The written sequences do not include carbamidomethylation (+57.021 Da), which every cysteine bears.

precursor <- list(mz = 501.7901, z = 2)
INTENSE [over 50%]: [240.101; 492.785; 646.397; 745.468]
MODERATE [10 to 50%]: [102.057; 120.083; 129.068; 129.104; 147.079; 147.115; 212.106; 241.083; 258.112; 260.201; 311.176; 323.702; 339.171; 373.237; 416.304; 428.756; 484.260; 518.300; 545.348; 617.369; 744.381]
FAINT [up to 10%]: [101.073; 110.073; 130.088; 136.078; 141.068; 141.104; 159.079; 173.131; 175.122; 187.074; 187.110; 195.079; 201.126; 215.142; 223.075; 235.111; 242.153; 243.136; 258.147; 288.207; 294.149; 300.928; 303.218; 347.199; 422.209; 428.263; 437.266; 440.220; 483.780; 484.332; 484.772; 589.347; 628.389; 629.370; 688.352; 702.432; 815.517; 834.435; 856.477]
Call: NEITELKR
Posterior probability: 50%
Competing matches: NELTELKR 50%
Precursor neutral mass: 1001.566 Da
Interpreted peaks, taking the likeliest candidate: 175.122 y(1); 303.218 y(2); 416.304 y(3); 545.348 y(4); 646.397 y(5); 323.702 y(5)(2+); 628.389 y(5)-H2O; 629.370 y(5)-NH3; 339.171 b(3)-H2O; 440.220 b(4)-H2O; 492.785 parent-H2O(2+); 102.057 immonium E

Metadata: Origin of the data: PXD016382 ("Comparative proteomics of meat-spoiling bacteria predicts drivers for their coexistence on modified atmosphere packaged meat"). The sample: material: bacterial cells; medium: meat simulation medium; time: exponential growth phase. Enzyme used for proteolysis: trypsin. The peptide ions were fragmented by HCD; the mass spectrometer was Q Exactive HF-X.